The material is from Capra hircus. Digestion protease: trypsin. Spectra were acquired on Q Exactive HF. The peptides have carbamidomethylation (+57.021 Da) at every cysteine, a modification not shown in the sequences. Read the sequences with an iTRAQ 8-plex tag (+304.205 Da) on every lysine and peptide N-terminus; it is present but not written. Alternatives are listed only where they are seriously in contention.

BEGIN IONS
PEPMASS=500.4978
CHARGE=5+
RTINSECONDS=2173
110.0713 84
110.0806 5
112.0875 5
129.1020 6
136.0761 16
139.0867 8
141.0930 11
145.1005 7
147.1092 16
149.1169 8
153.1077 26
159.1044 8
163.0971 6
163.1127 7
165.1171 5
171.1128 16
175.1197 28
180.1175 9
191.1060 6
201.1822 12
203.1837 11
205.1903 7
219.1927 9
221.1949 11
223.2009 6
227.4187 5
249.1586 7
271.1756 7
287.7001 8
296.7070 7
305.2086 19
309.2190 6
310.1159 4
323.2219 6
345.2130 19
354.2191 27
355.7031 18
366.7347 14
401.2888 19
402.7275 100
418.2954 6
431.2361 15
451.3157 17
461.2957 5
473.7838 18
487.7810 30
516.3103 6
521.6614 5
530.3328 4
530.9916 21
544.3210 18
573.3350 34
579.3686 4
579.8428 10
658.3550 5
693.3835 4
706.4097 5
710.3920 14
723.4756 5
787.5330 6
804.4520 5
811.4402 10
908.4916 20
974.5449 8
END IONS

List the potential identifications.
LRDN[+0.9840]GLLAKPTHGDIIR
Estimated confidence: secure, 99%
Alternative assignments: n/a

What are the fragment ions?
402.7275	b4^2+
110.0713	H immonium
573.3350	y5
487.7810	b6^2+
175.1197	y1
530.9916	b9^3+
908.4916	y8
345.2130	b3^2+
401.2888	y3
355.7031	y6^2+
544.3210	b7^2+
171.1128	internal GL
431.2361	b5^2+
710.3920	y6
579.8428	b8^2+
811.4402	y7
974.5449	b6
287.7001	b2^2+
271.1756	y2-17
418.2954	b1
516.3103	y4
112.0875	R-17 immonium
804.4520	b4
706.4097	y10^2+
310.1159	internal HGD

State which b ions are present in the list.
b1, b2, b3, b4, b5, b6, b7, b8 and b9.

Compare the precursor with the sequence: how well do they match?
We calculate m/z 500.4991, so the error is -2.6 ppm.

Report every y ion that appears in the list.
y1, y3, y4, y5, y6, y7, y8 and y10.